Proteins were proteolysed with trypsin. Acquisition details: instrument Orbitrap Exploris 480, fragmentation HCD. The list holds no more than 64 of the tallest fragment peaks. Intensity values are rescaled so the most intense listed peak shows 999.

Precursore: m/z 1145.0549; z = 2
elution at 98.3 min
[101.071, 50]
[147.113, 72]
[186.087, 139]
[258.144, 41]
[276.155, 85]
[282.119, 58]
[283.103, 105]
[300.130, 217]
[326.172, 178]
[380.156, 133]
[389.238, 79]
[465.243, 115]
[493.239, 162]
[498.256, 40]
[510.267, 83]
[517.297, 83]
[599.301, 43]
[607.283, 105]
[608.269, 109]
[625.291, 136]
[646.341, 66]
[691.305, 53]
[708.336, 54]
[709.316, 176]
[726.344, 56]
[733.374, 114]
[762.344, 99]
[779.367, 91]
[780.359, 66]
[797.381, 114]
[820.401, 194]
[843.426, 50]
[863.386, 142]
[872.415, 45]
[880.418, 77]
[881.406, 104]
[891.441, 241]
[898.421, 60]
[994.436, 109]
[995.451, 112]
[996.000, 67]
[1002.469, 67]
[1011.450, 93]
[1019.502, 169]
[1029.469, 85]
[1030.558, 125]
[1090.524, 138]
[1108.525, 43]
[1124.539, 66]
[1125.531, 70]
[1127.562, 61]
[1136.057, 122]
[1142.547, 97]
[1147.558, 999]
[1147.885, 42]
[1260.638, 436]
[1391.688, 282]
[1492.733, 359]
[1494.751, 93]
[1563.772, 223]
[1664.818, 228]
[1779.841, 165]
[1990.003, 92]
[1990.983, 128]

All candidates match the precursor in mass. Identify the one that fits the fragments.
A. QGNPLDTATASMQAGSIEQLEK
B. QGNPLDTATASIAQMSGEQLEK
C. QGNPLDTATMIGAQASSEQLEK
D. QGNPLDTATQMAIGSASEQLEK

Option C, QGNPLDTATMIGAQASSEQLEK. Matching b and y ions: 18 for A, 18 for B, 27 for C and 20 for D.

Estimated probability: 0.99
Peak labels: a1 101.071, y1 147.113, b2 186.087, y2-H2O 258.144, y2 276.155, b3-H2O 282.119, b3-NH3 283.103, b3 300.130, int. PLD 326.172, b4-NH3 380.156, y3 389.238, b5-NH3 493.239, int. PLDTA 498.256, b5 510.267, y4 517.297, int. PLDTAT 599.301, b6-H2O 607.283, b6-NH3 608.269, b6 625.291, y5 646.341, b7-H2O 708.336, b7-NH3 709.316, b7 726.344, y6 733.374, b8-H2O 779.367, b8-NH3 780.359, b8 797.381, y7 820.401, b9-H2O 880.418, b9-NH3 881.406, y8 891.441, b9 898.421, y9-NH3 1002.469, b10-H2O 1011.450, y9 1019.502, b10 1029.469, y10 1090.524, b11-H2O 1124.539, b11-NH3 1125.531, parent-H2O++ 1136.057, b11 1142.547, y11 1147.558, y12 1260.638, y13 1391.688, y14 1492.733, y15 1563.772, y16 1664.818, y17 1779.841, y19 1990.003